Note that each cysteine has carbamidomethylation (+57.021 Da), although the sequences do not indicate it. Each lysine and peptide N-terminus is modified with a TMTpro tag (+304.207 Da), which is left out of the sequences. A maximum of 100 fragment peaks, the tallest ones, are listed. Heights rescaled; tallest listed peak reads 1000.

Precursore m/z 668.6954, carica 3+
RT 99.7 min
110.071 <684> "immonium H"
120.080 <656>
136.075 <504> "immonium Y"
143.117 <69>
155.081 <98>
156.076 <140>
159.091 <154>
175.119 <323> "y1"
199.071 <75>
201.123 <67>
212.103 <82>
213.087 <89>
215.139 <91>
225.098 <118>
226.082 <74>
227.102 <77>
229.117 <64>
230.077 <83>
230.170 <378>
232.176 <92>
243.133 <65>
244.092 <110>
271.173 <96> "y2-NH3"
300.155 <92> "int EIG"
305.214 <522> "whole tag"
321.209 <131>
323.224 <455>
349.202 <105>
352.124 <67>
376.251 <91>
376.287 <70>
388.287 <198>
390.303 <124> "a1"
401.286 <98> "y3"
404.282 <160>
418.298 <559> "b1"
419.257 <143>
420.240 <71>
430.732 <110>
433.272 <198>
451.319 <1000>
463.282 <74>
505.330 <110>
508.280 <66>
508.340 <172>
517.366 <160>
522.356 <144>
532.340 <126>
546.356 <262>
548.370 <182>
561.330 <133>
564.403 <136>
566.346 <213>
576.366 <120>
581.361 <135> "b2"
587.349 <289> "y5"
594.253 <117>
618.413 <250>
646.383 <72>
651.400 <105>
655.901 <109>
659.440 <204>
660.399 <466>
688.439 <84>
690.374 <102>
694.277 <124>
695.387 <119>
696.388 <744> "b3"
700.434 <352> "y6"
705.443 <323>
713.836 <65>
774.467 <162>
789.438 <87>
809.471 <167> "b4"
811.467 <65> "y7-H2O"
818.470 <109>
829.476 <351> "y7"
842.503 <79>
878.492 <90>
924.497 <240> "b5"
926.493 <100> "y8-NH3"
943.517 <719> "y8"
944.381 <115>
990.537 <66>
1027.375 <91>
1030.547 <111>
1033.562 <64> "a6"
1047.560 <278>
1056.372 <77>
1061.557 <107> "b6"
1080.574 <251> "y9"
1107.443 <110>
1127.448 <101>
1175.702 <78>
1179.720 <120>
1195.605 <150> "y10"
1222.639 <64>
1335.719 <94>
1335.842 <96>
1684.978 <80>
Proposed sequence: LYDLN[Deamidated]HNEIGELIR
Conf.: 0.99
Calculated monoisotopic mass: 2003.0648 Da | Precursor mass error: -0.2 ppm | Bond coverage: 11 of 13 | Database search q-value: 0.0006 | Protein match: U5 small nuclear ribonucleoprotein 200 kDa helicase (Snrnp200, Q6P4T2) | Location: 1153-1166 | Neutral mass: 2003.064 Da | Order not fixed by the main ion series: G10-E11

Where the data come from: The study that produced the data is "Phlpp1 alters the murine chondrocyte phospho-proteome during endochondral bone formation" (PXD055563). The sample comes from Mus musculus. The sample: material: chondrocytes; extract: total protein (unenriched); fraction: 11. Digestion was done with trypsin. The experiment used Orbitrap Fusion Lumos as its mass spectrometer.